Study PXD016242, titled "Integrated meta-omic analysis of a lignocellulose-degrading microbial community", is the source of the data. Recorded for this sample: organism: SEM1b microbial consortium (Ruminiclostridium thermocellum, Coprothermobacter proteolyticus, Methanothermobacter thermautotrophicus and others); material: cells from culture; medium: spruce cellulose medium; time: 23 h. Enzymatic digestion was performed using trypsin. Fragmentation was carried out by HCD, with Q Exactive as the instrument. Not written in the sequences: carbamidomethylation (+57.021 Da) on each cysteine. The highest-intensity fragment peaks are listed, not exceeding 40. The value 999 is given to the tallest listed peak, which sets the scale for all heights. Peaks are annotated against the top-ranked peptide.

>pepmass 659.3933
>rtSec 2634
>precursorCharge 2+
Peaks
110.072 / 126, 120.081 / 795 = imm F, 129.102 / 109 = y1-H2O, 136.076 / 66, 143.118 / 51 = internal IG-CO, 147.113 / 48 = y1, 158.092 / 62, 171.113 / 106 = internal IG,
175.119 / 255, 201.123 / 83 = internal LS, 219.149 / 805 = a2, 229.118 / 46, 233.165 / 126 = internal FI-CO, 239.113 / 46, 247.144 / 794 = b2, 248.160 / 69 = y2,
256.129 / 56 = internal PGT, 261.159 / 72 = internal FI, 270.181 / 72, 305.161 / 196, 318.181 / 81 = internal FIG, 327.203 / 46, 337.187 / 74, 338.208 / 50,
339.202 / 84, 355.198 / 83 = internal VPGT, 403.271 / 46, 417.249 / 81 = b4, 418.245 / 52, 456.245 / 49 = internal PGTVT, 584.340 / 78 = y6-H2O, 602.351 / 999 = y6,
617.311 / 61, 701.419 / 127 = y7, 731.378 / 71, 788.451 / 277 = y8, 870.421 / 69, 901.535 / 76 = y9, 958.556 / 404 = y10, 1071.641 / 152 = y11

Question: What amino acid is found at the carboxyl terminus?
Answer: Lysine, i.e. K.

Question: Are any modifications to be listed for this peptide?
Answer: The answer is no.

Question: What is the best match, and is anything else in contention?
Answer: VFIGLSVPGTVTK
How sure: 99%

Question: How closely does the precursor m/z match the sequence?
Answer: +1.3 ppm, based on a calculated m/z of 659.3925.